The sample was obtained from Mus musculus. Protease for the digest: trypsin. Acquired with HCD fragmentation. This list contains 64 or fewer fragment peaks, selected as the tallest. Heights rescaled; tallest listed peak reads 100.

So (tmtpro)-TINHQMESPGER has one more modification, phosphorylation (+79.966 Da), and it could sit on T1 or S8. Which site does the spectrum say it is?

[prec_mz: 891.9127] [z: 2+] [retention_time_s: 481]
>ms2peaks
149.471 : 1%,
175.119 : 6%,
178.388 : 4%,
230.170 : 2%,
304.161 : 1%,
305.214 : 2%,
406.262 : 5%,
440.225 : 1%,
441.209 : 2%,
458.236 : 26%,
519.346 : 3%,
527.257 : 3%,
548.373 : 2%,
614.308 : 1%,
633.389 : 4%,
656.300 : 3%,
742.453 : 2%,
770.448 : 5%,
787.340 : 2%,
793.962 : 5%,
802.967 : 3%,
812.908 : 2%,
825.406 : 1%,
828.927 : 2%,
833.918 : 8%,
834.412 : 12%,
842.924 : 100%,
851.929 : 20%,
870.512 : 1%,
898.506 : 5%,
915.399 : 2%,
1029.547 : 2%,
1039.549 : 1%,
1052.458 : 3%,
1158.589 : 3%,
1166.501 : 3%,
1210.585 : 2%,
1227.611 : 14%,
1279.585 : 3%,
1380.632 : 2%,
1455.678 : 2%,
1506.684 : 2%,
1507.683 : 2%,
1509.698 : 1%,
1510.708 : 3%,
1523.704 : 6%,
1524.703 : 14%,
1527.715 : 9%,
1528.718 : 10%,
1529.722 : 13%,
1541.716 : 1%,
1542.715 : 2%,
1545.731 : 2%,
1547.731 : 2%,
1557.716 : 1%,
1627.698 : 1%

Take b_1 at 406.262, b_4 at 770.448 and b_5 at 898.506: this evidence fits S8 and not T1. The modified site is S8, giving (tmtpro)-TINHQMES(ph)PGER.

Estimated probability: 99%
Matched peaks:
842.924 prec-H3PO4 2+
458.236 y_4
1227.611 b_8-H3PO4
175.119 y_1
406.262 b_1
770.448 b_4
898.506 b_5
633.389 b_3
527.257 y_5-H3PO4
1166.501 y_10-H3PO4
1052.458 y_9-H3PO4
1158.589 b_7
1279.585 y_11-H3PO4
519.346 b_2
656.300 y_6-H3PO4
1029.547 b_6
915.399 y_8-H3PO4
787.340 y_7-H3PO4
441.209 y_4-NH3
305.214 whole tag
742.453 a_4
440.225 y_4-H2O
870.512 a_5
304.161 y_2
614.308 b_8-H3PO4 2+